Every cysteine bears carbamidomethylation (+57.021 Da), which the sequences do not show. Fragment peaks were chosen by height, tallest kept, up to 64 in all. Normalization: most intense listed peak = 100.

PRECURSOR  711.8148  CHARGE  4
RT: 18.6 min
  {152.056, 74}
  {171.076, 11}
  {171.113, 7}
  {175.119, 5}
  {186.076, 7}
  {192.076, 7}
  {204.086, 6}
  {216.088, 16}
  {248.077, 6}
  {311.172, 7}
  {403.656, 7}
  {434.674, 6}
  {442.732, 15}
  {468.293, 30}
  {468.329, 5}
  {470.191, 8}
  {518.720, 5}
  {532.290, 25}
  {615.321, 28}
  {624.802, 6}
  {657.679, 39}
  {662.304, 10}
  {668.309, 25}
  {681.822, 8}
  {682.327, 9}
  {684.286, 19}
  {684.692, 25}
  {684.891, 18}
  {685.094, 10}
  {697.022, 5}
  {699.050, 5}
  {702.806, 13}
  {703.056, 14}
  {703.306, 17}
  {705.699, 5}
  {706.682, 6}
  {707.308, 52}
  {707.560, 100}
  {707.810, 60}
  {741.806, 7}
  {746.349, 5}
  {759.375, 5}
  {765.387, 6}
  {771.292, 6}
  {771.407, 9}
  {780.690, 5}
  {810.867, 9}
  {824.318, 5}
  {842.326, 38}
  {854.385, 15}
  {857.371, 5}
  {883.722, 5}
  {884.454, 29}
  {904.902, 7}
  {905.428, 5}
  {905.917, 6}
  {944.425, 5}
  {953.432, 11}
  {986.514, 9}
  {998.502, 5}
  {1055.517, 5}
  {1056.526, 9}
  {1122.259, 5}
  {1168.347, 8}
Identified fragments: 175.119 y1 | 532.290 y4 | 624.802 y11++ | 681.822 y12++ | 746.349 y13++ | 810.867 y14++ | 854.385 y15++ | 904.902 y16++ | 953.432 y17++ | 668.309 y18+++ | 780.690 y21+++ | 771.292 b7 | 842.326 b8 | 470.191 b9++ | 518.720 b10++ | 741.806 b14++ | 468.293 y4-CH4SO | 1056.526 y9-H2O | 944.425 y17-H2O++ | 824.318 b8-H2O | 707.308 precursor-H2O++++ | 707.560 precursor-NH3++++ | 682.327 y12++ M+1 | 707.810 precursor-NH3++++ M+1
Peptide: SSTDNHEAPPTSEENSSNQGKDPM[+15.9949]IR (0.90)
Elemental formula: C112H178N36O49S; Calculated mass: 2843.2264 Da; Error: +1.3 ppm; Matched intensity: 48%; Bond coverage: 12 of 25; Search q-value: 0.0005; Observed mass: 2843.230 Da; Residues whose order the peaks leave open: S1-N5, H6-E7, S16-D22, P23-I25

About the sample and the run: Digestion of the proteins employed trypsin. Which fragmentation method? HCD.